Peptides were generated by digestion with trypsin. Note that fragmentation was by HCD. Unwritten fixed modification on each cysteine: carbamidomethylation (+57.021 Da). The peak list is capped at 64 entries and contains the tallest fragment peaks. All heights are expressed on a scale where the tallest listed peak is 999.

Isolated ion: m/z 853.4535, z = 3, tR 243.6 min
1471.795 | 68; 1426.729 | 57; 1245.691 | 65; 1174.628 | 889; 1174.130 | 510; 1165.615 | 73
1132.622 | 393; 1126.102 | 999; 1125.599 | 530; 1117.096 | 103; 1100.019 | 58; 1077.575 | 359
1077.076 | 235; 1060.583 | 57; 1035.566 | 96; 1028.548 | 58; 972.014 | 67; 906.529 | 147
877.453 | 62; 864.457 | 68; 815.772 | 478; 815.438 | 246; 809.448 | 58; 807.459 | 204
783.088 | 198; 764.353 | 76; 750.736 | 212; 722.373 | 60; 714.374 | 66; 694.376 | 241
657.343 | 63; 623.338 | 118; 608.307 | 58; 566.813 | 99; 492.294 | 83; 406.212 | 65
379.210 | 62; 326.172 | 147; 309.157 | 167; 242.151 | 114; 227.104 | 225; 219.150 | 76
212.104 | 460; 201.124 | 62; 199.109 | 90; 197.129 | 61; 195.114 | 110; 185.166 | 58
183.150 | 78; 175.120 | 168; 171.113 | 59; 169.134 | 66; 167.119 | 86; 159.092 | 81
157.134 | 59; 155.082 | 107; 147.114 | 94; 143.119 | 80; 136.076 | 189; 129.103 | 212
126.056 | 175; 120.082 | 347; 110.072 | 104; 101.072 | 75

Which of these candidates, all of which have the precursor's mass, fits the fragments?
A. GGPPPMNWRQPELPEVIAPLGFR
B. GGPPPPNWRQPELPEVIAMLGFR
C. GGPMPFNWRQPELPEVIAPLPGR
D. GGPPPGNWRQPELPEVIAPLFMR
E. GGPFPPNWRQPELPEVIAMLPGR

Which one? B, GGPPPPNWRQPELPEVIAMLGFR.

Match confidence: 0.99
Fragment assignments:
175.120: y1 +R
379.210: y3 +GF
492.294: y4 +L
623.338: y5 +M
694.376: y6 +A
807.459: y7 +I
906.529: y8 +V
1035.566: y9 +E
1132.622: y10 +P
566.813: y10 2+
1471.795: y13 +PEL
1028.548: y17 2+
1077.076: y18 2+ +P
1125.599: y19 2+ +P
1174.130: y20 2+ +P
783.088: y20 3+
815.438: y21 3+ +P
212.104: b3 +GGP
309.157: b4 +P
406.212: b5 +P
1426.729: b13
1117.096: y19-NH3 2+
1165.615: y20-NH3 2+
143.119: LG-CO internal
155.082: GP internal
167.119: PP-CO internal
171.113: LG internal
195.114: PP internal
199.109: PE-CO internal
227.104: PE internal
326.172: PEV internal
101.072: immonium Q
120.082: immonium F
159.092: immonium W
815.772: y21 3+ isotope
1077.575: y18 2+ isotope
1126.102: y19 2+ isotope
1174.628: y20 2+ isotope